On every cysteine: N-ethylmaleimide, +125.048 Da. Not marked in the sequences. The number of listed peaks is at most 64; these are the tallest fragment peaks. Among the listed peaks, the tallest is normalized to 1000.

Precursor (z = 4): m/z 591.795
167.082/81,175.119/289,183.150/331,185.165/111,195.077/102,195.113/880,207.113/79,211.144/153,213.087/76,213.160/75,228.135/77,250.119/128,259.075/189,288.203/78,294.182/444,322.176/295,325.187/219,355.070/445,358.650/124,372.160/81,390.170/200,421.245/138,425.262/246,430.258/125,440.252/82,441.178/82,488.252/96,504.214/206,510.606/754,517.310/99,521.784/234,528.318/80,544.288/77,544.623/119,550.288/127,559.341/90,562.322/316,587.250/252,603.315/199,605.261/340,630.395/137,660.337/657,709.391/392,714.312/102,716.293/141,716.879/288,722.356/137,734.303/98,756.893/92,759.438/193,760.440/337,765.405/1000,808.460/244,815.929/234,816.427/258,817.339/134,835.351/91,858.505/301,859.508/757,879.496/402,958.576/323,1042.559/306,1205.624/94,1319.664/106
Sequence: (ac)-M(ox)SLNTETPLNYYAVFHHLR
Reliability: 80%
Competing matches: something else, 20%
Annotated peaks: 175.119 y1, 183.150 internal PL-CO, 211.144 internal PL, 213.087 b2-CH4SO, 228.135 internal LN, 259.075 b2-H2O, 288.203 y2, 325.187 internal PLN, 372.160 b3-H2O, 390.170 b3, 425.262 y3, 440.252 y7(2+), 441.178 internal NYY, 488.252 internal PLNY, 504.214 b4, 510.606 y12(3+), 521.784 y8(2+), 544.288 y13(3+), 544.623 y13(3+) iso1, 562.322 y4, 587.250 b5-H2O, 603.315 y9(2+), 605.261 b5, 660.337 y10(2+), 709.391 y5, 716.293 b6-H2O, 716.879 y11(2+), 722.356 internal PLNYYA, 734.303 b6, 756.893 y12-NH3(2+), 765.405 y12(2+), 808.460 y6, 815.929 y13(2+), 816.427 y13(2+) iso1, 817.339 b7-H2O, 835.351 b7, 879.496 y7, 1042.559 y8, 1205.624 y9, 1319.664 y10

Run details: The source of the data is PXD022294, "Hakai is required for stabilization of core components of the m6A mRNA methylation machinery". The origin of the sample is Drosophila melanogaster. The proteins had been digested by trypsin. These are HCD spectra acquired on Q Exactive Plus.